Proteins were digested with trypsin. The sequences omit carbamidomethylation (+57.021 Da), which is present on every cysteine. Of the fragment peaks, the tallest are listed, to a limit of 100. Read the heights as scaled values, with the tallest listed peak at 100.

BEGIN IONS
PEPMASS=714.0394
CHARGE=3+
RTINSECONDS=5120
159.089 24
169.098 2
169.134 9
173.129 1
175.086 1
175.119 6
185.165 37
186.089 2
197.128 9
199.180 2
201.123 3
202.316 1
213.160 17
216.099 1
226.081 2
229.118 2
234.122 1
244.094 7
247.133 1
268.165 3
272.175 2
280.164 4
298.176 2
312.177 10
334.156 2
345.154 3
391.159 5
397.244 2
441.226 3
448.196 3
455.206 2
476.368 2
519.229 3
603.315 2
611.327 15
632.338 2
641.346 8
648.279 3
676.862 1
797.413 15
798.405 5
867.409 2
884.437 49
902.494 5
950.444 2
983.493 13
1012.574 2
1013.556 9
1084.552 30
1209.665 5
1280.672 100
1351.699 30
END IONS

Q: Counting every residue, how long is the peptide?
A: A total of 18 residues.

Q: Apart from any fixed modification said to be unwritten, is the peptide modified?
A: Modifications to report: none.

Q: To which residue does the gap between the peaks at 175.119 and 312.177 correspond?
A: The gap equals 137.058 and corresponds to histidine (H), which has a residue mass of 137.059.

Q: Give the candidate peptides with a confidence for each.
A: LVENFWAPVTVSWGLEHR 99%

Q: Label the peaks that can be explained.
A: 169.10 internal-AP | 169.13 internal-PV-CO | 173.13 internal-VT-CO | 175.12 y1 | 185.17 a2 | 197.13 internal-PV | 201.12 internal-VT | 213.16 b2 | 216.10 internal-EN-CO | 226.08 internal-EN-H2O | 229.12 internal-VE | 244.09 internal-EN | 268.17 internal-APV | 280.16 internal-PVT-H2O | 298.18 internal-PVT | 312.18 y2 | 334.16 internal-FW | 391.16 internal-ENF | 397.24 internal-PVTV | 441.23 y3 | 448.20 internal-NFW | 603.32 b5 | 611.33 y5 | 797.41 y6 | 867.41 y7-NH3 | 884.44 y7 | 983.49 y8 | 1084.55 y9 | 1280.67 y11 | 1351.70 y12